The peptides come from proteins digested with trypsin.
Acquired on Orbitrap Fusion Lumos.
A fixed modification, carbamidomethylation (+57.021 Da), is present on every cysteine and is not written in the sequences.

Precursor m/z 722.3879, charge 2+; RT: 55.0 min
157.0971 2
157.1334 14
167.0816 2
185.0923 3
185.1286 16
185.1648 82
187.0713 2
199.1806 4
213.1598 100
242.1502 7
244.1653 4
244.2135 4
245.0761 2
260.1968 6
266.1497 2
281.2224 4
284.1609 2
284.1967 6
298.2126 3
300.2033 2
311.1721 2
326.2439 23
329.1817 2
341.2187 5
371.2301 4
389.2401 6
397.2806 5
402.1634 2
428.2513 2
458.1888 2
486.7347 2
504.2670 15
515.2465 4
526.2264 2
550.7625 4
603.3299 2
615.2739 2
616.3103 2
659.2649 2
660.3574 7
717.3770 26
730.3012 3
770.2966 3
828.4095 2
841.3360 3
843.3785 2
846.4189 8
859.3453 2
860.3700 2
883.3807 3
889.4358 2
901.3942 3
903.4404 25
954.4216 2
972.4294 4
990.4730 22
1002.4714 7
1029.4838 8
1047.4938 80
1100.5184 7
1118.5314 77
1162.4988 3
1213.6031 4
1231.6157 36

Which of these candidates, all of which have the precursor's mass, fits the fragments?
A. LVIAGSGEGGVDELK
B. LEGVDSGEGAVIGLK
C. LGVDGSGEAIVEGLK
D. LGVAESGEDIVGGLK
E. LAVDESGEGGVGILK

A

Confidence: very strong, 99%
Labelled peaks:
260.1968: y2+
389.2401: y3+
504.2670: y4+
603.3299: y5+
660.3574: y6+
717.3770: y7+
846.4189: y8+
903.4404: y9+
990.4730: y10+
1047.4938: y11+
1118.5314: y12+
1231.6157: y13+
616.3103: y13++
213.1598: b2+
326.2439: b3+
397.2806: b4+
371.2301: y3-H2O+
828.4095: y8-H2O+
486.7347: y10-H2O++
1029.4838: y11-H2O+
515.2465: y11-H2O++
1100.5184: y12-H2O+
550.7625: y12-H2O++
1213.6031: y13-H2O+
185.1648: a2+
157.0971: int. GV
157.1334: int. IA-CO
185.1286: int. IA
187.0713: int. GE
242.1502: int. IAG
245.0761: int. DE
284.1967: int. VIA
329.1817: int. IAGS
341.2187: int. VIAG